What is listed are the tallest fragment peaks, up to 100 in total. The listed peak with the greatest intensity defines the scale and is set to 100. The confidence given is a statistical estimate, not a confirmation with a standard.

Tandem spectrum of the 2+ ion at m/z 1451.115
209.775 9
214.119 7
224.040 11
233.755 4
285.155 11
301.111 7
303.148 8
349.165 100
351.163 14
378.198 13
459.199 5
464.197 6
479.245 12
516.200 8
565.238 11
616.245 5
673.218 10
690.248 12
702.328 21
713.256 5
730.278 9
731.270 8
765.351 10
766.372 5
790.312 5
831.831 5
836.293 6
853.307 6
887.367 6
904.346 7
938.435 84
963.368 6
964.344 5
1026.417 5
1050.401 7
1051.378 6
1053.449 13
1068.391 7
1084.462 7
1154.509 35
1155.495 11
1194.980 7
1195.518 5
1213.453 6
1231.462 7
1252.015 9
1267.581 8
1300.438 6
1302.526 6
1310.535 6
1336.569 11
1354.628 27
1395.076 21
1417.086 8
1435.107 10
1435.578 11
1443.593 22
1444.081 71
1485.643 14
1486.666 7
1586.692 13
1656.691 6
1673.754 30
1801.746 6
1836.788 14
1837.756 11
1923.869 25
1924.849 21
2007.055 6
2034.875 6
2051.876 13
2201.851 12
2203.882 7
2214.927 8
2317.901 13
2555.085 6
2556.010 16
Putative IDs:
1) NVAC[Propionamide]KN[Deamidated]GQTNC[Propionamide]YQSYSTMSITDC[Propionamide]R | strong, 90%
Mods: propionamide on C4, deamidation on N6, propionamide on C11 and propionamide on C23
Theoretical neutral mass: 2900.2197 Da
Backbone bonds with an ion: 9 of 23
Order not fixed by the main ion series: N1-V2, K5-N6, G7-Y15, S16-M18, S19-I20, C23-R24
Marked peaks: {"349.165": "y2", "464.197": "y3", "565.238": "y4", "765.351": "y6", "1084.462": "y9", "214.119": "b2", "285.155": "b3", "459.199": "b4", "702.328": "b6"}

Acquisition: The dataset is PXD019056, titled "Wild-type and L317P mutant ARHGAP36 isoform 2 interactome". This sample is of Mus musculus origin. Sample conditions: strain: NIH-3T3; material: fibroblast cells; treatment: retroviral transduction of ARHGAP36-LAP; time: 24 hours after transduction; medium: DMEM with 10% calf serum; extract: LAP tandem affinity purification (anti-GFP and S-protein beads), on-bead digest. Enzyme used for proteolysis: trypsin.